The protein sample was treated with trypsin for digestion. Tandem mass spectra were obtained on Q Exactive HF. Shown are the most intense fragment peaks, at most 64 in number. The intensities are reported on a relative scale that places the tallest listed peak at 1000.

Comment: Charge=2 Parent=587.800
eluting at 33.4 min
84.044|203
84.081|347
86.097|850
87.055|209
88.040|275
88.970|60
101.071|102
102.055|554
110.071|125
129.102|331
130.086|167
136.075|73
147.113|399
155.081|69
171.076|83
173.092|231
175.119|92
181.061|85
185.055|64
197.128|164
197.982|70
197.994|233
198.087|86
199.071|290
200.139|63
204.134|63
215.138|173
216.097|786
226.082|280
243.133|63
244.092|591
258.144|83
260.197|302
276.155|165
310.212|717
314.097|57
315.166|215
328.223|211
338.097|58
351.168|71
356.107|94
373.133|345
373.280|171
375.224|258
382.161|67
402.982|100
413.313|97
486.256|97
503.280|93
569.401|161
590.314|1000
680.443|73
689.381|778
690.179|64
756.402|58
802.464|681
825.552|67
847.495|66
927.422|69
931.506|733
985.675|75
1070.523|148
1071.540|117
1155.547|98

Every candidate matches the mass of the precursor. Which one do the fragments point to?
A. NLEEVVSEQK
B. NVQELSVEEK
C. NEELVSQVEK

C

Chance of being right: 0.99
Peak assignments: 147.113 = y(1) | 276.155 = y(2) | 375.224 = y(3) | 503.280 = y(4) | 590.314 = y(5) | 689.381 = y(6) | 802.464 = y(7) | 931.506 = y(8) | 244.092 = b(2) | 373.133 = b(3) | 129.102 = y(1)-H2O | 130.086 = y(1)-NH3 | 258.144 = y(2)-H2O | 486.256 = y(4)-NH3 | 226.082 = b(2)-H2O | 356.107 = b(3)-NH3 | 87.055 = a(1) | 216.097 = a(2) | 215.138 = internal-EL-CO | 243.133 = internal-EL | 315.166 = internal-VSQ | 84.044 = imm(E-H2O) | 84.081 = imm(K-NH3) | 86.097 = imm(L/I) | 101.071 = imm(Q) | 102.055 = imm(E)